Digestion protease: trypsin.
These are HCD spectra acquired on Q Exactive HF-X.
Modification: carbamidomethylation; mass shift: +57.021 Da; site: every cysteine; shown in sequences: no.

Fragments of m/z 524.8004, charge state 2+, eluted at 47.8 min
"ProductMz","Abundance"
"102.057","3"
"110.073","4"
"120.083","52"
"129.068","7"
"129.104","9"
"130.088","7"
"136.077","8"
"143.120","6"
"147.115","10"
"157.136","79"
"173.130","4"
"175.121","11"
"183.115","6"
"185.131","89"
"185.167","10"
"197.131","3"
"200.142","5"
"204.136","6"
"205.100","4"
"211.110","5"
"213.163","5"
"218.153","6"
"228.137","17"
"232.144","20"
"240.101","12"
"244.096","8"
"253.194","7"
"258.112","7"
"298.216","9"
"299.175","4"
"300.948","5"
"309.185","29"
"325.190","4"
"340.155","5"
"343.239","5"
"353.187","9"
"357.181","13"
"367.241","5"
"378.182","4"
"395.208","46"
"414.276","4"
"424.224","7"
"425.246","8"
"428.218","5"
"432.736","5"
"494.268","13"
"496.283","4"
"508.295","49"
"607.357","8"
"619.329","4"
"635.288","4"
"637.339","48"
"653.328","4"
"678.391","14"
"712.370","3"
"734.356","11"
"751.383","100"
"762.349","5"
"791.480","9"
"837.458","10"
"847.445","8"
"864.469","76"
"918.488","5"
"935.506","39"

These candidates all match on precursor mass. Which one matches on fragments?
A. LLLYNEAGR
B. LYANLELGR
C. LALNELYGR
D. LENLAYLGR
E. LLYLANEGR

Which one? C, LALNELYGR. Ion matches (b and y): 3 for A, 3 for B, 11 for C, 5 for D and 3 for E.

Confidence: 99%
Ions assigned:
751.383	y6
185.131	b2
157.136	a2
864.469	y7
508.295	y4
637.339	y5
395.208	y3
935.506	y8
232.144	y2
228.137	internal LN
357.181	internal LNE
175.121	y1
734.356	y6-NH3
298.216	b3
136.077	imm Y
244.096	internal NE
847.445	y7-NH3
424.224	y7-NH3 2+
428.218	internal ALNE
200.142	internal LN-CO
918.488	y8-NH3
432.736	y7 2+
619.329	y5-H2O
299.175	internal ALN
378.182	y3-NH3
102.057	imm E
Another precursor seems to contribute: EQIAIFEAK, 2+, precursor 524.80. Ions: y1 147.115, y2 218.153, b2 258.112, y4 494.268, y5 607.357, y6 678.391, y7 791.480